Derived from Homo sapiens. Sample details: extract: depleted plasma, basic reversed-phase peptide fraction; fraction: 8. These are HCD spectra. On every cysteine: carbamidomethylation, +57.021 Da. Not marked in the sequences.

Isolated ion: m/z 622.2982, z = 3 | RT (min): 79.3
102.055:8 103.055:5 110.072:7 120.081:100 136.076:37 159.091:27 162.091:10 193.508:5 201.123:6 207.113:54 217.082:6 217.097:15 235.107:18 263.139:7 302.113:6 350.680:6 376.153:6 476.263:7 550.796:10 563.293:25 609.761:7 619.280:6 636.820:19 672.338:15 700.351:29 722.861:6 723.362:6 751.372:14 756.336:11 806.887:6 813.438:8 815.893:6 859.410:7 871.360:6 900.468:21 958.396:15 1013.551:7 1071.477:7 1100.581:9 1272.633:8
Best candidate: FSEGTAGDSLSLHSGRPF
Reliability: secure
Theoretical neutral mass: 1863.8751 Da; Precursor error: -1.3 ppm; Backbone bonds with an ion: 14 of 17; From protein: Ficolin-3 (FCN3, O75636); Position in protein: 214-231; Neutral mass: 1863.873 Da; Order not shown by the fragments: G7-D8, G15-R16, P17-F18
Assigned peaks: 263.139 is y2, 476.263 is y4, 563.293 is y5, 700.351 is y6, 350.680 is y6++, 813.438 is y7, 900.468 is y8, 1013.551 is y9, 1100.581 is y10, 550.796 is y10++, 1272.633 is y12, 636.820 is y12++, 672.338 is y13++, 722.861 is y14++, 751.372 is y15++, 815.893 is y16++, 859.410 is y17++, 235.107 is b2, 806.887 is y16-H2O++, 217.097 is b2-H2O, 207.113 is a2, 201.123 is int. SL, 217.082 is int. SE, 102.055 is immonium E, 110.072 is immonium H, 120.081 is immonium F, 723.362 is y14++ M+1